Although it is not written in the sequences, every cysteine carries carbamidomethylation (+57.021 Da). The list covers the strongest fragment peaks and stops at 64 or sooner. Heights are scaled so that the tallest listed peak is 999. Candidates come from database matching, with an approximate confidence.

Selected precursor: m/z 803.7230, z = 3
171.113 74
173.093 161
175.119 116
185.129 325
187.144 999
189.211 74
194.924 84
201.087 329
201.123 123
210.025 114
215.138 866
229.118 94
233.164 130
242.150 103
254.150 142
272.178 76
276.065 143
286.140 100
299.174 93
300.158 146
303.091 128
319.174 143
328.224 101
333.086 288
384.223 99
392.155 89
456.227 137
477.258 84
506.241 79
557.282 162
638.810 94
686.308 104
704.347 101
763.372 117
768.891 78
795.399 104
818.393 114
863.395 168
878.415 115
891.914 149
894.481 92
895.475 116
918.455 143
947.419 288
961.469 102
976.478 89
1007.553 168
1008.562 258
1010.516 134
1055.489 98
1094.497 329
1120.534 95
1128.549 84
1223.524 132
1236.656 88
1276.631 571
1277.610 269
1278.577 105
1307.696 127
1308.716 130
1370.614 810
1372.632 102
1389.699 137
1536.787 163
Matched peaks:
175.119  y1 +R
319.174  y3 +GS
456.227  y4 +H
557.282  y5 +T
704.347  y6 +F
818.393  y7 +N
947.419  y8 +E
1094.497  y9 +F
1223.524  y10 +E
1370.614  y11 +F
215.138  b2 +TI
328.224  b3 +L
187.144  a2
Suggested sequence: TILWNGPTGVFEFENFTHGSR - confident
PTMs: none | Mass error: -3.2 ppm | Intensity explained: 38% | Bond coverage: 12 of 20 | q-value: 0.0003 | Measured neutral mass: 2408.147 Da

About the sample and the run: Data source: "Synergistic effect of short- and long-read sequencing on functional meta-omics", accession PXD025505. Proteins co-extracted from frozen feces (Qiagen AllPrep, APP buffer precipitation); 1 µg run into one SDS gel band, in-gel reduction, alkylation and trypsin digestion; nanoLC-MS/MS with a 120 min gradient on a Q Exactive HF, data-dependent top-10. Sample details: organism: human gut metagenome; material: feces; clinical group: healthy; extract: protein fraction from sequential DNA/RNA/protein extraction, in-gel tryptic digest. enzyme=trypsin. For these measurements the instrument was Q Exactive HF.